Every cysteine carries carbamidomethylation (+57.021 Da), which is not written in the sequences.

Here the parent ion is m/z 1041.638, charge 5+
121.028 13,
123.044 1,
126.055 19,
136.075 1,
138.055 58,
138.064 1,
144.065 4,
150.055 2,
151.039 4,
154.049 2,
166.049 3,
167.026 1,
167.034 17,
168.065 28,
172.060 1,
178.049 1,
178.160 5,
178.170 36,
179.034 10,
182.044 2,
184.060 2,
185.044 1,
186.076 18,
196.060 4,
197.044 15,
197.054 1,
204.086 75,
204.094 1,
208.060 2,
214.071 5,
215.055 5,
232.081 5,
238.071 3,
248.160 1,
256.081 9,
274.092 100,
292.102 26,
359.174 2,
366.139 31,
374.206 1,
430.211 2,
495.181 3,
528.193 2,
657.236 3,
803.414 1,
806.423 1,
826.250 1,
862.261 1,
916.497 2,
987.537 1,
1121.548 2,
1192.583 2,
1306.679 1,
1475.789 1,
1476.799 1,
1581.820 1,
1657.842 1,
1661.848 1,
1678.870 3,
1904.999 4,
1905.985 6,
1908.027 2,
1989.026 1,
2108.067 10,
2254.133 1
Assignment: LMNAPLYLAEWQN[Glycan:HexNAc5Hex6Fuc1NeuAc4]ITK with an M+1 precursor, 90%
Chemical formula: C214H340N30O115S
Monoisotopic mass: 5202.1400 Da
Cleavages seen: 6 of 15
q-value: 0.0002
Source protein: Amino acid transporter heavy chain SLC3A2 (Slc3a2, P10852)
Position in protein: 247-262
Neutral mass: 5203.154 Da (M+1 peak)
Residues whose order the peaks leave open: L1-N3, P5-Y7, E10-I14, T15-K16
Fragment assignments: 248.160 y2 +TK; 1475.789 y12; 359.174 b3 +LMN; 430.211 b4 +A; 803.414 b7 +PLY; 916.497 b8 +L; 987.537 b9 +A; 1657.842 b14; 138.055 HexNAc fragment oxonium; 144.065 HexNAc fragment oxonium; 168.065 HexNAc-2H2O oxonium; 186.076 HexNAc-H2O oxonium; 204.086 HexNAc oxonium; 274.092 NeuAc-H2O oxonium; 292.102 NeuAc oxonium; 366.139 HexHexNAc oxonium; 528.193 Hex2HexNAc oxonium; 657.236 HexHexNAcNeuAc oxonium; 1904.999 Y0; 2108.067 Y1; 2254.133 Y1+Fuc; 374.206 internal-PLY; 136.075 immonium Y; 1476.799 y12 isotope

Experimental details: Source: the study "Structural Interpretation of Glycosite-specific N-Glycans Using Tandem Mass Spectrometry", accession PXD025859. Conditions of this sample: organism: Mus musculus; material: brain; treatment: untreated; extract: C18 desalting, MAX then HILIC glycopeptide enrichment. The protease here was trypsin. Acquisition: HCD on Orbitrap Fusion Lumos.